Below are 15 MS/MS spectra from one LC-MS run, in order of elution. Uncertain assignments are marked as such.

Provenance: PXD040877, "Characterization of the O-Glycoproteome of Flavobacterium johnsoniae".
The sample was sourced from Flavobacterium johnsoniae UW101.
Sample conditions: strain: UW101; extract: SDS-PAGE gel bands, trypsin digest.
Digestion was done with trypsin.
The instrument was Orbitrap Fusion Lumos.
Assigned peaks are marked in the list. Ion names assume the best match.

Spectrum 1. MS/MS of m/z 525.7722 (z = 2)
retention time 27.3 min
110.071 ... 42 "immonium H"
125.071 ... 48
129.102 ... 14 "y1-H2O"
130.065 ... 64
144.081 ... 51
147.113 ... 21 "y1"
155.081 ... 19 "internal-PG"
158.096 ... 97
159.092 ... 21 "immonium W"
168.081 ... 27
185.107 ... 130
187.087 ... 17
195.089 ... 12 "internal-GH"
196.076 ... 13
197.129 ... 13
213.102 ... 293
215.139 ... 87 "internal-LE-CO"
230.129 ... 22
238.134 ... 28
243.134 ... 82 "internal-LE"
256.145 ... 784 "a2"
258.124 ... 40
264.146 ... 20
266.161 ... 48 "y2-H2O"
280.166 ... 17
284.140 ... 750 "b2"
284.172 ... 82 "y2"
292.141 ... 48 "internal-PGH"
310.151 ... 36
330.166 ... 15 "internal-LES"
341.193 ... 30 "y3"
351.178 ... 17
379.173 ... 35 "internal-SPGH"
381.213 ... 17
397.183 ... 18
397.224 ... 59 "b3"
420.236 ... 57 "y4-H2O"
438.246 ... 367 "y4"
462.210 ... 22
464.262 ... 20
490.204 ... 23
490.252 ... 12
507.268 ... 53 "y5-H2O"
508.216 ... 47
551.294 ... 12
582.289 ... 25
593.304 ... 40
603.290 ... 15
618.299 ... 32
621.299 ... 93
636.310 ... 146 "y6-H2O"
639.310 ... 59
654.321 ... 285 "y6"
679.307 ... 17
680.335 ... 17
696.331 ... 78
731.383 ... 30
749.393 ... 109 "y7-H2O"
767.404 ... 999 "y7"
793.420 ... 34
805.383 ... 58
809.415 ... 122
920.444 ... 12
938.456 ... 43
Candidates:
1. (+26)-AWLESPGHK | likely, 75%

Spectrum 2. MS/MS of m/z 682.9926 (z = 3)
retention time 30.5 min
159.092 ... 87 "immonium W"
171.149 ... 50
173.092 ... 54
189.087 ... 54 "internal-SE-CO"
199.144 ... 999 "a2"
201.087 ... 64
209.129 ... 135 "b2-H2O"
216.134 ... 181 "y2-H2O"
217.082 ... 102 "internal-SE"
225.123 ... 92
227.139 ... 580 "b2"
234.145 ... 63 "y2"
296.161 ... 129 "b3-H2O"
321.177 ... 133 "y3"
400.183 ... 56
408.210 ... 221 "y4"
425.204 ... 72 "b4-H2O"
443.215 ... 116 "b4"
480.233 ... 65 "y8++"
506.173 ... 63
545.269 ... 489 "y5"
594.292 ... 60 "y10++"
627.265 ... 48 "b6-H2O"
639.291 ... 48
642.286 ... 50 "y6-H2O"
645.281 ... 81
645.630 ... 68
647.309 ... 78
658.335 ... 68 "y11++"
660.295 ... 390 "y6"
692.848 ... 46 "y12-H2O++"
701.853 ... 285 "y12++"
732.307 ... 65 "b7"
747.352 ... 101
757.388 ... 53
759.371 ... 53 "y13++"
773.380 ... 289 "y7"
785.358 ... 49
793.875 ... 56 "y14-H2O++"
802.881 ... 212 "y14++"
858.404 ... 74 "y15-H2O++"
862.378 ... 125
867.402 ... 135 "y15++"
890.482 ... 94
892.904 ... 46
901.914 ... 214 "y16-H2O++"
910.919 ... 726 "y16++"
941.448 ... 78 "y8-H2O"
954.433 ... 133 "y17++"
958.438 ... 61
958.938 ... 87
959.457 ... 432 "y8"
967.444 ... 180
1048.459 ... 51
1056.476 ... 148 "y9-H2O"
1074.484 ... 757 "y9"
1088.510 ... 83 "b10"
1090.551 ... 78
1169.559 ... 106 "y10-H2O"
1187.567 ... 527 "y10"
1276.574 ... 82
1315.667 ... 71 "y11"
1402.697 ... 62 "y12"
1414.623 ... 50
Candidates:
1. (+26)-ISSESDSKIDWLDHSSSK | very likely, 85%

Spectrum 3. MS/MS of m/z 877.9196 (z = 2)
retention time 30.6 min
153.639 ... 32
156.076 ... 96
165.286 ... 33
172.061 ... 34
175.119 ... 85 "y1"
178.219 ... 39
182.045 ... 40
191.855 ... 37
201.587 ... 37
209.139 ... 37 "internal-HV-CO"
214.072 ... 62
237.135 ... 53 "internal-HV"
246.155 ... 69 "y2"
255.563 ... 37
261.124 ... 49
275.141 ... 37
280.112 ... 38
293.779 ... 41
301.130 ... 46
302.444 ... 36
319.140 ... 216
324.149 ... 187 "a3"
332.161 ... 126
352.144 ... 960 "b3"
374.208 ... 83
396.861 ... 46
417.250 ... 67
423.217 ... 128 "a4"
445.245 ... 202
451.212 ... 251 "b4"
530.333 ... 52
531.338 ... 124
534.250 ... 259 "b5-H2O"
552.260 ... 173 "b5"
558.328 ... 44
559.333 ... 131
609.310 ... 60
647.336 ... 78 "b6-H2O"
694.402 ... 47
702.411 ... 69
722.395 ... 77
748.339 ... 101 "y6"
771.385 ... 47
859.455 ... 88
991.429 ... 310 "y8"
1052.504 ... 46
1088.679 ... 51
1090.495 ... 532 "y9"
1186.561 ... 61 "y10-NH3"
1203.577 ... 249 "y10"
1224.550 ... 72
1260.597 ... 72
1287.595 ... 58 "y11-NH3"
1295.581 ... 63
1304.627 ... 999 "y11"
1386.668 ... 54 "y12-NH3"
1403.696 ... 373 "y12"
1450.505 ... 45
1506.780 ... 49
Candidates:
1. (+26)-MGHVTIVNENMQEAR | very likely, 85%

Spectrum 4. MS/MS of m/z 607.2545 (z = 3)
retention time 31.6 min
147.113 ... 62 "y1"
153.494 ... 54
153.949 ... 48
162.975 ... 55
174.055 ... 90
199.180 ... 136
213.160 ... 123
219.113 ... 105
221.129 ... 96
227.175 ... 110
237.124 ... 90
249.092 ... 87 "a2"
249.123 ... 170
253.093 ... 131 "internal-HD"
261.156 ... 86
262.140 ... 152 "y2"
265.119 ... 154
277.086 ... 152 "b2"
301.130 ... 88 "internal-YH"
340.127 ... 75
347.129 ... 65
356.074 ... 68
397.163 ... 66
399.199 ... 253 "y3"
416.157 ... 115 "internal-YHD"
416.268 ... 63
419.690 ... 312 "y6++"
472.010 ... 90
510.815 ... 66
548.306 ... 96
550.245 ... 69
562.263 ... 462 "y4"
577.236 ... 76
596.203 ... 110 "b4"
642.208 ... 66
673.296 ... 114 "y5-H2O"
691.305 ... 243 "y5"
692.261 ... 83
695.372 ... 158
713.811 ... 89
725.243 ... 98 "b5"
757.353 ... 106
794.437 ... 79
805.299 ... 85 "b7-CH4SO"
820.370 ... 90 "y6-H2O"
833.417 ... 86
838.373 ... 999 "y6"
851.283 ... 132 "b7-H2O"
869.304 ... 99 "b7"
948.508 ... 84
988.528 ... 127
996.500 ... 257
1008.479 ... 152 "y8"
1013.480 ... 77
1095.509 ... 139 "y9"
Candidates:
1. M(ox)ETW(diox)ESGIFEYHDK | very likely, 85%

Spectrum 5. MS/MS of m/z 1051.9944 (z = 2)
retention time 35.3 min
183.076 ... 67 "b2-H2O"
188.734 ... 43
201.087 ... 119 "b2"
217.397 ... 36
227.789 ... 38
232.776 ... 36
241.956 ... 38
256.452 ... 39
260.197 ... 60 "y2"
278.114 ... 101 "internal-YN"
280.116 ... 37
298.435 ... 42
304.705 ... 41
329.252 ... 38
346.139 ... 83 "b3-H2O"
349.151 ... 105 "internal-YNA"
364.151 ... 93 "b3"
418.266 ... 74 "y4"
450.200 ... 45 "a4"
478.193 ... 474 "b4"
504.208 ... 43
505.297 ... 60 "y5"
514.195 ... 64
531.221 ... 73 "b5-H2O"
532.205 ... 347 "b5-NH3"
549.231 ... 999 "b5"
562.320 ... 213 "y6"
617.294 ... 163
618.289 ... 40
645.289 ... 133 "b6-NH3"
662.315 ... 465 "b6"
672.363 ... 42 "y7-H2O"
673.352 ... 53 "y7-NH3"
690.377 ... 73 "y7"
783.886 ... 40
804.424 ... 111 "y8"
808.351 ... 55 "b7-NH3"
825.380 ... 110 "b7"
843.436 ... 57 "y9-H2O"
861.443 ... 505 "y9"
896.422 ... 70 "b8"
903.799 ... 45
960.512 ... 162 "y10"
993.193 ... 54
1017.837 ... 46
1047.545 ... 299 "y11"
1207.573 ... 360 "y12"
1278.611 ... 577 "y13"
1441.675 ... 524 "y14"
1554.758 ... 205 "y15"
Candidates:
1. (+26)-SSYNALYAC(cam)SVGNQGSGTIK | very likely, 85%

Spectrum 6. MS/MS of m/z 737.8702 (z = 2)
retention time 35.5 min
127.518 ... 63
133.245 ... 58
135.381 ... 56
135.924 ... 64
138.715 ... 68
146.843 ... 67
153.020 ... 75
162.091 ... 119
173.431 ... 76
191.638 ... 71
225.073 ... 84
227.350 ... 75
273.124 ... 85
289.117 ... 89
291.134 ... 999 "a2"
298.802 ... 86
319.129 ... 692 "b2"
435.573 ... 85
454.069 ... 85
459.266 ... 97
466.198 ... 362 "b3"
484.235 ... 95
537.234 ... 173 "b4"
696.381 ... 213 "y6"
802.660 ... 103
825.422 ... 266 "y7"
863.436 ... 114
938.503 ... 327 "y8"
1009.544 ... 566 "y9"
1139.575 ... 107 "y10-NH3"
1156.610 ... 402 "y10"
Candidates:
1. (+26)-EYFALENGQHLK | toss-up, 40%

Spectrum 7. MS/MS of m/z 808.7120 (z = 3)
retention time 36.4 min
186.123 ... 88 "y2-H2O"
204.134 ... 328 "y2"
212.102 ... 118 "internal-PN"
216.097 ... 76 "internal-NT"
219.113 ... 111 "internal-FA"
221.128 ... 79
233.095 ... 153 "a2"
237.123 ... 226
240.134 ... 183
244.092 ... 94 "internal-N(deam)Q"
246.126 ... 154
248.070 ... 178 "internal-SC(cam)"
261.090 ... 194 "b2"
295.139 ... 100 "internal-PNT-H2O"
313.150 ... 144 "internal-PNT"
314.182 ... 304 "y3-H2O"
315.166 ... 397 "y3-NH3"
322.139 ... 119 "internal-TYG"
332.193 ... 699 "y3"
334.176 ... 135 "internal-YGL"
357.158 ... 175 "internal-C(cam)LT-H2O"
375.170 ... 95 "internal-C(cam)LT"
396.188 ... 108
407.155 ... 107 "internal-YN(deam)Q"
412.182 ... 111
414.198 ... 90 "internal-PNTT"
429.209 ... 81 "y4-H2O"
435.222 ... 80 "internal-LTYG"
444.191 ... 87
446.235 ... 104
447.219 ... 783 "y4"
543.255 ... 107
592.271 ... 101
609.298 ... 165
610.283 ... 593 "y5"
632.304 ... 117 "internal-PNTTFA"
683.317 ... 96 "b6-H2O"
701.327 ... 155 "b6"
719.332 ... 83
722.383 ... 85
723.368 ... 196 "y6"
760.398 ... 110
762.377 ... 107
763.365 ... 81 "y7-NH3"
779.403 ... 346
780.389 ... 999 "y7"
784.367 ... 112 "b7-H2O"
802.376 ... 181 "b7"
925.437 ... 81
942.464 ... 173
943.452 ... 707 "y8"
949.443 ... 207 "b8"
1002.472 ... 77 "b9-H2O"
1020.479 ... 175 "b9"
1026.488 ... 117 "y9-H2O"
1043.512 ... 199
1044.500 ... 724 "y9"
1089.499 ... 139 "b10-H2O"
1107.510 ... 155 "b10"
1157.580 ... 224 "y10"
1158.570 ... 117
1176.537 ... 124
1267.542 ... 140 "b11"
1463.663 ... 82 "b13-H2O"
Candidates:
1. MEKPNTTFASC(cam)LTYGLYN(deam)QGK | very likely, 95%

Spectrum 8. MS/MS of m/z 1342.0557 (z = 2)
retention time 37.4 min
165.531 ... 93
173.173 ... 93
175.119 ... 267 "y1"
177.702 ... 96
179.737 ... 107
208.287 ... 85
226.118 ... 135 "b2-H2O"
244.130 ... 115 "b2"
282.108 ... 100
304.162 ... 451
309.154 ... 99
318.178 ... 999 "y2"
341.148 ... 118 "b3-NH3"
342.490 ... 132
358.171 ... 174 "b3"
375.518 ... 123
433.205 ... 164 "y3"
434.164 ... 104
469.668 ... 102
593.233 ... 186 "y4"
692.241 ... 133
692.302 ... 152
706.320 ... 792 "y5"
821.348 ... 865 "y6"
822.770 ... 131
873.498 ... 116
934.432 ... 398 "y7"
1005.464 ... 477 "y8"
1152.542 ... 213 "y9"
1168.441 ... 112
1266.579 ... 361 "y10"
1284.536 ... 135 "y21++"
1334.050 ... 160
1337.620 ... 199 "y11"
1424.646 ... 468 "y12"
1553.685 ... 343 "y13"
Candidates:
1. DKNTTC(cam)SC(cam)YESANFAIDLC(cam)DE(me)R | likely, 80%
2. DKNTTC(cam)SC(cam)YESANFAIDLC(cam)D(me)ER | long shot, 10%

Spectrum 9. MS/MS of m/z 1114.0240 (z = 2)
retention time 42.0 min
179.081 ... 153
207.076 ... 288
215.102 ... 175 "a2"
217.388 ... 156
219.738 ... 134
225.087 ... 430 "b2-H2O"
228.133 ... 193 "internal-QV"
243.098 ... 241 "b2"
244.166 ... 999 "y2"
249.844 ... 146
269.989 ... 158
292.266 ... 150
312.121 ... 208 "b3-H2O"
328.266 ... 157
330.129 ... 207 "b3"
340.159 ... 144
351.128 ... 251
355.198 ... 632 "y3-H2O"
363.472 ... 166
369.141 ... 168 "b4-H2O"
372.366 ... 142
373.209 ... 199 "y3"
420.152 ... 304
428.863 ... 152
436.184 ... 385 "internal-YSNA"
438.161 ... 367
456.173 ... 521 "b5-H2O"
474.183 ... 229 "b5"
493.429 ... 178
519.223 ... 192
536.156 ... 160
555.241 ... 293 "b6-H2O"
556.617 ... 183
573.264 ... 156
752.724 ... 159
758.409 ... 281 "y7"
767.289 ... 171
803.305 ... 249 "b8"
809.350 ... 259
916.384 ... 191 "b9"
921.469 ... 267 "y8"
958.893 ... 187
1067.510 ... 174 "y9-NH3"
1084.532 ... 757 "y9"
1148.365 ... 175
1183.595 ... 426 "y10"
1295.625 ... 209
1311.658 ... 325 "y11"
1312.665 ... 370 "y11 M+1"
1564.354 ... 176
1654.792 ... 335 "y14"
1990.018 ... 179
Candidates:
1. (ac)-EASGSVDDIQVYYSNAIEPK | very likely, 90%

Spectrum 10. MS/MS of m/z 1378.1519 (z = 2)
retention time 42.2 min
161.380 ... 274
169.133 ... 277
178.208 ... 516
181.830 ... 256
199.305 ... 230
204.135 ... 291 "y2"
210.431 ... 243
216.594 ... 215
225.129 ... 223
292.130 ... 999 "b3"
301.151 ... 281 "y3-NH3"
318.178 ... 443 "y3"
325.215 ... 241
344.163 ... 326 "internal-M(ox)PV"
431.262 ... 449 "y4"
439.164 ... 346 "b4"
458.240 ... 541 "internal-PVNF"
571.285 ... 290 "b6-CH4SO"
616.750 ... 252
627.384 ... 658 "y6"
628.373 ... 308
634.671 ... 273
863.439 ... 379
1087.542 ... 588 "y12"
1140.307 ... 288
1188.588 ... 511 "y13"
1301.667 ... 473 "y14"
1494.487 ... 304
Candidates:
1. AGYM(ox)PVNFLTDNDITGGN(deam)SGSPVLNGK | likely, 75%

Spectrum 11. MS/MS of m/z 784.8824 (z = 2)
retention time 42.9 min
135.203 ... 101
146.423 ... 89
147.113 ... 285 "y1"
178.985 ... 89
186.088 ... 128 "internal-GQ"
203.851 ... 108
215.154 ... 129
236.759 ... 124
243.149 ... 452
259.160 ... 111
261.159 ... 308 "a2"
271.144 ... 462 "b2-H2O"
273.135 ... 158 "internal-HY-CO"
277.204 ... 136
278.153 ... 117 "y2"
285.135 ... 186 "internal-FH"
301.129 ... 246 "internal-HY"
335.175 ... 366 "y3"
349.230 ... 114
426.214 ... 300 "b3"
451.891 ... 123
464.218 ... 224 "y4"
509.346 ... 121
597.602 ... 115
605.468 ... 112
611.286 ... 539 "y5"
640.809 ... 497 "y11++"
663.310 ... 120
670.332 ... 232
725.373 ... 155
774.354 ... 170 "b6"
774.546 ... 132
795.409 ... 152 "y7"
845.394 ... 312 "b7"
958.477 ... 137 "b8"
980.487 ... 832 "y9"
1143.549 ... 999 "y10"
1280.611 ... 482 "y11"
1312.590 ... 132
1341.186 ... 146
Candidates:
1. (ac)-VFHYGQAIFEGMK | likely, 75%

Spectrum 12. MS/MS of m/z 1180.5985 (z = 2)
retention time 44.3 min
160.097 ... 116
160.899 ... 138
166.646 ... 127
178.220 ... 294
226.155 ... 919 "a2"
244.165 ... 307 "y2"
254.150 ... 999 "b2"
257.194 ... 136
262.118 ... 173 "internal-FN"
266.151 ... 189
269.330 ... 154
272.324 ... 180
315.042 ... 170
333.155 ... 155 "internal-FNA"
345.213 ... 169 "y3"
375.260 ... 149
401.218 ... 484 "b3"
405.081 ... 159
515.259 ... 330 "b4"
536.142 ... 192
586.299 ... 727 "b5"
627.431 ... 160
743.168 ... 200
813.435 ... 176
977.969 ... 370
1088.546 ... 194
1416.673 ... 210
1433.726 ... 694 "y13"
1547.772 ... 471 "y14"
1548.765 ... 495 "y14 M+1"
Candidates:
1. (+26)-NLFNAQVNPTFNLQTASETPK | toss-up, 40%

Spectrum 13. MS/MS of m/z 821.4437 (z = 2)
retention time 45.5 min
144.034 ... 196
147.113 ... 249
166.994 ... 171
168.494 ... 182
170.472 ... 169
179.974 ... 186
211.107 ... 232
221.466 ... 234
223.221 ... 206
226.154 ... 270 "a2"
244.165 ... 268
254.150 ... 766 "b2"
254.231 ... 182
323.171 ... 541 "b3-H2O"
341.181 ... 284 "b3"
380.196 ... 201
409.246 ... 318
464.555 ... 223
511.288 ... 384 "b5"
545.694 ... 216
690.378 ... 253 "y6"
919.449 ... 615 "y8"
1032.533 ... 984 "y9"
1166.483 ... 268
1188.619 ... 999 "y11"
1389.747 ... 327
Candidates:
1. (+26)-LNSLGVLNDDISSLR | very likely, 85%

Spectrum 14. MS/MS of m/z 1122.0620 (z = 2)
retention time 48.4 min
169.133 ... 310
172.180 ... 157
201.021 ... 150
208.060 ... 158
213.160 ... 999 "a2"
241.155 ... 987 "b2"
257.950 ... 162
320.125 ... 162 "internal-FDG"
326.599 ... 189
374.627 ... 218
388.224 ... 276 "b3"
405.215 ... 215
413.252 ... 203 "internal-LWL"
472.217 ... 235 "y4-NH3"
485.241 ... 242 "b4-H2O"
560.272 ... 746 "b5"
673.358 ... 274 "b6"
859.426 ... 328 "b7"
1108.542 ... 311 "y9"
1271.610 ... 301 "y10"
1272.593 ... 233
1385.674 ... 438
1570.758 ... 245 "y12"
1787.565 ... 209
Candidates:
1. (+26)-TLFDGLWLYYKDNVNNNK | toss-up, 40%

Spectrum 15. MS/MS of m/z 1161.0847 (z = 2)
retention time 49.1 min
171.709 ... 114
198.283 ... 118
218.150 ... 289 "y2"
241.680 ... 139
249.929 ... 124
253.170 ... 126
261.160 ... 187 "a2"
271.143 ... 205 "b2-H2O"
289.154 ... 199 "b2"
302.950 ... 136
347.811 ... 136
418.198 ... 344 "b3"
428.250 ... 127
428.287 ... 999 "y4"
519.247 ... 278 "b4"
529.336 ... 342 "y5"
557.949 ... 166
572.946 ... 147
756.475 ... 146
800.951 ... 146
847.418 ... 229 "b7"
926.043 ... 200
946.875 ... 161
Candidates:
1. (ac)-VFETSQITETSNWNLTPIAK | toss-up, 40%